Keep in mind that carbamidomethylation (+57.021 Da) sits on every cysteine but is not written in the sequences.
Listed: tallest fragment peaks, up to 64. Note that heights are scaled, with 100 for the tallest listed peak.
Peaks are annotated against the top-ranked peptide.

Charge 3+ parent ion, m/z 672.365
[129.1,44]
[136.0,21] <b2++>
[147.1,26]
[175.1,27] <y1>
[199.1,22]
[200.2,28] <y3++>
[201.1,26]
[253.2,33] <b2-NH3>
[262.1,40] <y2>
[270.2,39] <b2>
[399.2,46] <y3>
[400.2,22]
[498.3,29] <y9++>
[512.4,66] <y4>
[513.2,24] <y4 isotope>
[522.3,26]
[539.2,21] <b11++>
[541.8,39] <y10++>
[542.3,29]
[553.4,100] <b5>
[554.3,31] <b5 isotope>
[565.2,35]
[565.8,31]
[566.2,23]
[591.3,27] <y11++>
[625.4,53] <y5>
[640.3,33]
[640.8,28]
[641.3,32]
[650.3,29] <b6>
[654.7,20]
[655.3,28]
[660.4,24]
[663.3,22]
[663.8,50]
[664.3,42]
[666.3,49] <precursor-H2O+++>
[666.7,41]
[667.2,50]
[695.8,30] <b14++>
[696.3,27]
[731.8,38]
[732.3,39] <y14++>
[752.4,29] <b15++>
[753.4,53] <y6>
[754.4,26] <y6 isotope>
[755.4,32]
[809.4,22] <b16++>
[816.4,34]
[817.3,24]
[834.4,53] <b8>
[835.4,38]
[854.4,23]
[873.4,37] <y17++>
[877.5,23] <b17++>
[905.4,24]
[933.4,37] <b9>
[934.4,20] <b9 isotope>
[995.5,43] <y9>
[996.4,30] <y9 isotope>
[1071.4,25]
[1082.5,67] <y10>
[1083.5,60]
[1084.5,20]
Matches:
* LRPGEPPSVSGGQQLLHSR (confidence 0.99)
Mods: none | Chemical formula: C86H143N29O27 | Calculated monoisotopic mass: 2014.0708 Da | Intensity explained: 55% | Bonds covered: 13 of 18 | Order not shown by the fragments: L1-R2, P3-E5, P7-S8, G12-Q13

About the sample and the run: Sample conditions: organism: marine plankton community; material: filtered near-surface seawater particles. enzyme=trypsin. These spectra were measured on Orbitrap Fusion. MS2 resolution: low (0.5 m/z tolerance).